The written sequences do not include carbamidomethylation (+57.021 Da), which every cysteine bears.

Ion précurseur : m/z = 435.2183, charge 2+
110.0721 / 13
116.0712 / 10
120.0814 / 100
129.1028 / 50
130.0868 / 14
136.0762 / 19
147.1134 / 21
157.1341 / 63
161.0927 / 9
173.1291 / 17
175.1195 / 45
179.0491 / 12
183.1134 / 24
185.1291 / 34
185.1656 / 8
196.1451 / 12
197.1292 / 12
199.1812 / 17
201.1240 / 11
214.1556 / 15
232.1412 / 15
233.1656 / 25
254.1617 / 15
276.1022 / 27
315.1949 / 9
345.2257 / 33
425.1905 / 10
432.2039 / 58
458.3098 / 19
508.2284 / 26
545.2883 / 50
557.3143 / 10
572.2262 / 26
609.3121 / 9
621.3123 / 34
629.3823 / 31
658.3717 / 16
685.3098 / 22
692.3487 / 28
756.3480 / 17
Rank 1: LAIM(ox)MM(ox)K
Confidence: 0.55
Also possible: LAIM(ox)M(ox)MK, 0.40
The peaks do not settle the modification site.
Protein: Pescadillo homolog (Pes1, Q9EQ61)
Organism: Mus musculus
Observed mass: 868.422 Da
Peak labels, taking the likeliest candidate: 147.11 (y1); 425.19 (y3); 572.23 (y4); 685.31 (y5); 756.35 (y6); 185.13 (b2); 129.10 (y1-H2O); 130.09 (y1-NH3); 508.23 (y4-CH4SO); 621.31 (y5-CH4SO); 692.35 (y6-CH4SO); 157.13 (a2)

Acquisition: Organism: Mus musculus. The proteins were cleaved with trypsin. Run on Q Exactive HF. These are deconvoluted peaks, so an ion of higher charge, the precursor included, can appear at its 1+ m/z.